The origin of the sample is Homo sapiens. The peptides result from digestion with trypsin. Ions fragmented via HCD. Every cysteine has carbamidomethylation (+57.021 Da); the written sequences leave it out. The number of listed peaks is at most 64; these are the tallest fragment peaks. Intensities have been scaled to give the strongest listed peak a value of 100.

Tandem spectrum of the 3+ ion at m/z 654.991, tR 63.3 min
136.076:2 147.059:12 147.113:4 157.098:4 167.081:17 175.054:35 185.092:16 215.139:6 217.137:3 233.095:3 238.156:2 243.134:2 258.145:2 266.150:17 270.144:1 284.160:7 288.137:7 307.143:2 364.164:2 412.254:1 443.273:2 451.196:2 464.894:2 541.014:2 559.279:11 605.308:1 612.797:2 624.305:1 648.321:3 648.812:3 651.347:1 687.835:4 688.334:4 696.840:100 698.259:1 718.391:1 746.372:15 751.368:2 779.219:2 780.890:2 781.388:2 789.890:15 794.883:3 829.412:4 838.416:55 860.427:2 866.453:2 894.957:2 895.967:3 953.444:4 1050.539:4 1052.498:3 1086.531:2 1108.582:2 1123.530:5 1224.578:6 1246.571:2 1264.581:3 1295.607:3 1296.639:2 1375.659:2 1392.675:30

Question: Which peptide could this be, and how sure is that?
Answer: [Carbamyl]-MLPSVPATAVRVSCSGCK
Conf.: confident
Could also be: n/a

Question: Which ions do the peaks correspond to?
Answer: [(696.84, "y13++"), (838.42, "y16++"), (175.05, "b1"), (1392.68, "y13"), (266.15, "int(PSV-H2O)"), (167.08, "int(PS-H2O)"), (185.09, "int(PS)"), (746.37, "y14++"), (789.89, "y15++"), (147.06, "a1"), (559.28, "y16+++"), (284.16, "int(PSV)"), (288.14, "b2"), (1224.58, "y11"), (1123.53, "y10"), (157.10, "int(PS-CO)"), (147.11, "y1"), (688.33, "y13-NH3++"), (687.84, "y13-H2O++"), (829.41, "y16-H2O++"), (1295.61, "y12"), (648.32, "y12++"), (1052.50, "y9"), (1375.66, "y13-NH3"), (781.39, "y15-H2O++ isotope"), (894.96, "y17++"), (780.89, "y15-H2O++"), (451.20, "y4"), (612.80, "y11++"), (364.16, "y3"), (307.14, "y2"), (698.26, "y6"), (270.14, "int(PAT)")]